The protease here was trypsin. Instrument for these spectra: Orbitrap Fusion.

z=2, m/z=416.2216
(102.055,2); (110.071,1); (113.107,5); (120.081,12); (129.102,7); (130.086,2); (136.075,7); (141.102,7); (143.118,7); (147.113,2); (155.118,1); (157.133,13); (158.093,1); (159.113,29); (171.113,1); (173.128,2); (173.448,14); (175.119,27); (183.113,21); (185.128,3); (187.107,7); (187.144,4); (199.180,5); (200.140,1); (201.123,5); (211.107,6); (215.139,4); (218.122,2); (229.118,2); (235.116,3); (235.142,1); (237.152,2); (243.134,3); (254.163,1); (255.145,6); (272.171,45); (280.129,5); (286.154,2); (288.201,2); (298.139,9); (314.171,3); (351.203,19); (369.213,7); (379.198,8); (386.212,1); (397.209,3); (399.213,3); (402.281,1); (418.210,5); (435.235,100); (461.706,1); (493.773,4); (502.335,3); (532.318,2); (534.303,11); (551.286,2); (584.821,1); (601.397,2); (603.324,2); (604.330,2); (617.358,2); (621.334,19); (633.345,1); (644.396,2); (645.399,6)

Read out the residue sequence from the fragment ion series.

In neutral form, the 2+ precursor at m/z 416.2216 has a mass of 830.429 Da.

Start at 19.018 (water plus a proton) and follow the y series from the C-terminus:
y1 175.119: +156.101 = R
y2 272.171: +97.052 = P
y3 435.235: +163.064 = Y
y4 534.303: +99.068 = V
y5 621.334: +87.031 = S
The last y ion falls 210.10 short of MH+, which corresponds to a gap, left open

b fragments, read from the N-terminus, starting with one proton (1.007):
b? 211.107: +210.100 = a gap, left open
b? 298.139: +87.032 = S
b? 397.209: +99.070 = V
From: last b ion; to: whole peptide (MH+ - H2O); difference: 416.22 = a gap, left open

Combined: [210.100]SVYPR. These steps give only the mass of each gap.

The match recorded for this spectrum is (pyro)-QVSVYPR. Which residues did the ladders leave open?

(pyro)-QV weighs 210.100, for the gap of 210.100.
Total: 830.429 Da calculated, 830.429 Da from the precursor.

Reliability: 0.99
What each peak is:
* 435.235 = y3
* 272.171 = y2
* 159.113 = internal VS-28
* 175.119 = y1
* 183.113 = a2
* 621.334 = y5
* 534.303 = y4
* 298.139 = b3
* 379.198 = b4-18
* 369.213 = a4
* 136.075 = Imm-Y
* 187.107 = internal VS
* 255.145 = y2-17
* 211.107 = b2
* 280.129 = b3-18
* 418.210 = y3-17
* 397.209 = b4
* 603.324 = y5-18
* 158.093 = y1-17
* 254.163 = y2-18